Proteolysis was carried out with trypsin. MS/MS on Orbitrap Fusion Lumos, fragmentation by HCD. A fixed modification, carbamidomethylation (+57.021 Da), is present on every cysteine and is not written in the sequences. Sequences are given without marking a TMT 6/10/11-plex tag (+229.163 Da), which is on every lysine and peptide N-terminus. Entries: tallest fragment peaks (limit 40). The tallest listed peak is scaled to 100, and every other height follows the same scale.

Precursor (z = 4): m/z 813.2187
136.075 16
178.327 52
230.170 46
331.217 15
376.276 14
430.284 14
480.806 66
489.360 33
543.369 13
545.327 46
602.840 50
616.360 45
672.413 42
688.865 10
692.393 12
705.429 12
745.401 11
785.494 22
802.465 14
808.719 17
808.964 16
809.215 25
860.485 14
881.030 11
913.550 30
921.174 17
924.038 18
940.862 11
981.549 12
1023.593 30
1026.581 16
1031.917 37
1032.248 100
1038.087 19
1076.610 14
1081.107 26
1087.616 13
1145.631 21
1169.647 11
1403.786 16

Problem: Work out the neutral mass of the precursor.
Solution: (m/z − 1.00728) × 4 = 3248.846 Da.

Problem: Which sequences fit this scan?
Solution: TVLELQYVLDKLGDDEVRTDLK
Est. probability: 0.99

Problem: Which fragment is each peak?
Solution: {"136.075": "imm. Y", "230.170": "tag ion", "331.217": "b1", "376.276": "y1", "430.284": "b2", "480.806": "y6^2", "489.360": "y2", "543.369": "b3", "545.327": "y7^2", "602.840": "y8^2", "616.360": "y12^3", "672.413": "b4", "688.865": "y10^2", "692.393": "y14^3", "705.429": "y4", "745.401": "y11^2", "785.494": "b5", "808.719": "precursor-H2O^4", "808.964": "precursor-NH3^4", "809.215": "precursor-NH3^4 isotope", "881.030": "b11^2", "913.550": "b6", "921.174": "b20^3", "924.038": "y12^2", "940.862": "y20^3", "981.549": "y13^2", "1023.593": "b14^2", "1038.087": "y14^2", "1076.610": "b7", "1081.107": "b15^2", "1087.616": "y15^2", "1145.631": "b16^2", "1403.786": "b10"}